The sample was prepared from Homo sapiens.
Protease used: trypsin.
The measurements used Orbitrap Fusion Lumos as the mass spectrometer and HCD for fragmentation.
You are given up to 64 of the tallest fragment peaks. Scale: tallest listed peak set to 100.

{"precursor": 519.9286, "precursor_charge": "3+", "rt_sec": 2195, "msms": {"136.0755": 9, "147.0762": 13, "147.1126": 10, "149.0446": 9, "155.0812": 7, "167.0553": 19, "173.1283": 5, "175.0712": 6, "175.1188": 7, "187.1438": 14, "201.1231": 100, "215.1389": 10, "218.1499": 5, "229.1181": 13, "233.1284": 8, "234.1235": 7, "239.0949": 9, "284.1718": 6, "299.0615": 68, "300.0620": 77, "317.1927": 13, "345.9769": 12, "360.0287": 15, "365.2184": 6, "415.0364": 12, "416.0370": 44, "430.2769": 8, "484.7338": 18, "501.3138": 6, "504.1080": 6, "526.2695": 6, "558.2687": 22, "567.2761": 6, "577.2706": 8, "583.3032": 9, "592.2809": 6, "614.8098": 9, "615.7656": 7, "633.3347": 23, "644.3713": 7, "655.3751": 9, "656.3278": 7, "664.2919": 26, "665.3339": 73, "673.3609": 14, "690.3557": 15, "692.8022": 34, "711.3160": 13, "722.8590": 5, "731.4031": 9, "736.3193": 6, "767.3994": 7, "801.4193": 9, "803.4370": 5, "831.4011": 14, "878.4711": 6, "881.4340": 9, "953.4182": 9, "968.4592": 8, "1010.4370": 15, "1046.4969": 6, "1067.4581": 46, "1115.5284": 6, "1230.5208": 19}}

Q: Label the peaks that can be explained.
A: a_2 201.1231, y_11++ 665.3339, y_11-CH4SO++ 633.3347, y_9++ 558.2687, y_8++ 484.7338, y_7 831.4011, b_2 229.1181, y_1 147.1126, y_10++ 614.8098, y_8 968.4592, y_11-H2O++ 656.3278, y_7-CH4SO 767.3994, y_9-CH4SO++ 526.2695, y_9 1115.5284, y_2 284.1718

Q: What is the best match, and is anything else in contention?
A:
1) DITLFHAM(+15.99)DTLHK 99%

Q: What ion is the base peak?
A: At m/z 201.1231: a_2, corresponding to the first 2 residues (DI), charge 1+, minus CO.

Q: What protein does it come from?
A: Metastasis-associated protein MTA1 (MTA1, Q13330), residues 248 to 260.